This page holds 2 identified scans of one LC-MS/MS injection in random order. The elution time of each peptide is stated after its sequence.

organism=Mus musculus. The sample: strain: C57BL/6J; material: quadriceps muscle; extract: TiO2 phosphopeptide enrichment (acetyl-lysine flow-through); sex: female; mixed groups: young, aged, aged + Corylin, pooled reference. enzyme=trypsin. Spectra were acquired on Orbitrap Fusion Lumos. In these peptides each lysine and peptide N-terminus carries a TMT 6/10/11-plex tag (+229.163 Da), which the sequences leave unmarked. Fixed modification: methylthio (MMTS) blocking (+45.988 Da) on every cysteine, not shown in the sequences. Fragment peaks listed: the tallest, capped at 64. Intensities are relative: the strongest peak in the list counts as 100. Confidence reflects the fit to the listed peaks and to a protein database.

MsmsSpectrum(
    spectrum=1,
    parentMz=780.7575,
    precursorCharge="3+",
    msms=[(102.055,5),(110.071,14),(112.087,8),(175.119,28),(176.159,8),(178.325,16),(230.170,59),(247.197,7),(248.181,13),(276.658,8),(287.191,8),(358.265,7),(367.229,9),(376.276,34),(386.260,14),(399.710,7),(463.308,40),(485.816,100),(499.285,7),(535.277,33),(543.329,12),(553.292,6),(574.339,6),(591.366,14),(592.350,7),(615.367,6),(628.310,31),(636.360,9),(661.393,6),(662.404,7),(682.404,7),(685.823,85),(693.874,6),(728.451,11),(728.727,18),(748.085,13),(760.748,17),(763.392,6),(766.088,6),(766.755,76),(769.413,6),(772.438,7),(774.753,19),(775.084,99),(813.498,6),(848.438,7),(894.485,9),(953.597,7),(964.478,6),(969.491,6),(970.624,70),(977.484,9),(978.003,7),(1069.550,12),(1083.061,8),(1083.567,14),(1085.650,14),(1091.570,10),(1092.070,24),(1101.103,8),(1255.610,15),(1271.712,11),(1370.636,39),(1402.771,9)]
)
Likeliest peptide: GVPGREEDADDPEKIVR
Est. probability: 99%
Peak identities:
mz,ion
102.055,E immonium
112.087,R-NH3 immonium
175.119,y1
230.170,cleaved tag
287.191,b1
358.265,a2
386.260,b2
485.816,y6^2+
535.277,b8^2+
543.329,y7^2+
628.310,b10^2+
636.360,y9^2+
685.823,b11^2+
693.874,y10^2+
774.753,parent-H2O^3+
775.084,parent-NH3^3+
953.597,y6-NH3
969.491,y15-NH3^2+
970.624,y6
978.003,y15^2+
1069.550,b8
1083.567,b16^2+
1085.650,y7
1255.610,b10
1271.712,y9
1370.636,b11
Retention time: 35.7 min

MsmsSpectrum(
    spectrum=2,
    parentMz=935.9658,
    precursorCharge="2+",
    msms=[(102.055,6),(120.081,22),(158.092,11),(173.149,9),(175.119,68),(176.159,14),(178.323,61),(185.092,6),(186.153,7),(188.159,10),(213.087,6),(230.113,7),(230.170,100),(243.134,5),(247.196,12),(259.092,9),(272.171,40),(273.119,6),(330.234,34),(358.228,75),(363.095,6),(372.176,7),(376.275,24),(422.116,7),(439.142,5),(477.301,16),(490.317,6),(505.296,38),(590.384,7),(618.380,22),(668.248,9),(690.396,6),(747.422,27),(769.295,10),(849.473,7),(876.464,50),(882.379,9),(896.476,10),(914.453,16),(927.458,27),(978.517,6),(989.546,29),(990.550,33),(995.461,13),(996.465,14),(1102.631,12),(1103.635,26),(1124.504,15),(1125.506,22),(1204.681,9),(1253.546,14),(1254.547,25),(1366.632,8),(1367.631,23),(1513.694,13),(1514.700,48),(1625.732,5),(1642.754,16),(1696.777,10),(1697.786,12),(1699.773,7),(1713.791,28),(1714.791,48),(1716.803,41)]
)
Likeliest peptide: QFLEELLTTQCDR
Est. probability: 99%
Peak identities:
mz,ion
102.055,E immonium
120.081,F immonium
158.092,y1-NH3
175.119,y1
230.113,TQ internal
230.170,cleaved tag
243.134,LE internal
259.092,EE internal
273.119,y2-NH3
330.234,a1
358.228,b1
372.176,LEE internal
422.116,y3-NH3
439.142,y3
477.301,a2
505.296,b2
590.384,a3
618.380,b3
668.248,y5
747.422,b4
769.295,y6
876.464,b5
882.379,y7
927.458,parent-NH3^2+
989.546,b6
990.550,b6 iso1
995.461,y8
996.465,y8 iso1
1102.631,b7
1124.504,y9
1253.546,y10
1366.632,y11
1513.694,y12
Retention time: 81.8 min